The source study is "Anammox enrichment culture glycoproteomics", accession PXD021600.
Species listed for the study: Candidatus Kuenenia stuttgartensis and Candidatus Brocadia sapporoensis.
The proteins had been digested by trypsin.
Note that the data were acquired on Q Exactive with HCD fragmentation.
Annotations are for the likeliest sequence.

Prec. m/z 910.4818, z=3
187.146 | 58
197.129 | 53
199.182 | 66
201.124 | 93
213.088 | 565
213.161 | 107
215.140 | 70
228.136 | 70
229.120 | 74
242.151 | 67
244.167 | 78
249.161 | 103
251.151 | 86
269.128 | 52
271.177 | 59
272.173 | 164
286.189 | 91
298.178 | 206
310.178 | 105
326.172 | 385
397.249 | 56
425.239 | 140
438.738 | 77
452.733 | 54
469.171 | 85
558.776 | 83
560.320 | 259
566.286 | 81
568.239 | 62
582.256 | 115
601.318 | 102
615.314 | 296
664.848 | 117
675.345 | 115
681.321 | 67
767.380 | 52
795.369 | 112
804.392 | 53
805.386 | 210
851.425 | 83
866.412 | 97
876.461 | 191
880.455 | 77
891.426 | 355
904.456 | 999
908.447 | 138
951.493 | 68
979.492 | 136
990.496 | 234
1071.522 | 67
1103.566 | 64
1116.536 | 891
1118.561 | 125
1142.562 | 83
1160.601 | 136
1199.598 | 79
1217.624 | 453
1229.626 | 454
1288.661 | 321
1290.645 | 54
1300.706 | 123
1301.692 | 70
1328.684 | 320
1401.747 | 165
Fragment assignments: 310.178 = y2 +YK; 560.320 = y4 +HI; 675.345 = y5 +D; 804.392 = y6 +E; 891.426 = y7 +S; 990.496 = y8 +V; 1103.566 = y9 +L; 1160.601 = y10 +G; 1217.624 = y11 +G; 1288.661 = y12 +A; 1401.747 = y13 +L; 805.386 = b7; 904.456 = b8 +V; 452.733 = b8^2+; 1116.536 = b10 +PD; 558.776 = b10^2+; 1229.626 = b11 +I; 615.314 = b11^2+; 1328.684 = b12 +V; 664.848 = b12^2+; 1199.598 = y11-18; 876.461 = a8; 197.129 = internal VP; 201.124 = internal DI-28; 213.088 = internal PD; 213.161 = internal IV; 228.136 = internal GGL; 229.120 = internal DI; 242.151 = internal LAG; 251.151 = internal HI; 326.172 = internal PDI; 425.239 = internal VPDI; 469.171 = internal SEDH
Best match: LADRGEYVPDIVLAGGLVSEDHIYK
Confidence: 0.99
Calculated mass: 2728.4072 Da | Precursor error: +6.0 ppm | Explained intensity: 73% | Source protein: Glutamate synthase (NADPH) large chain (KsCSTR_11170, Q1PYI0) | Protein positions: 368-392 | Taxon: Kuenenia stuttgartiensis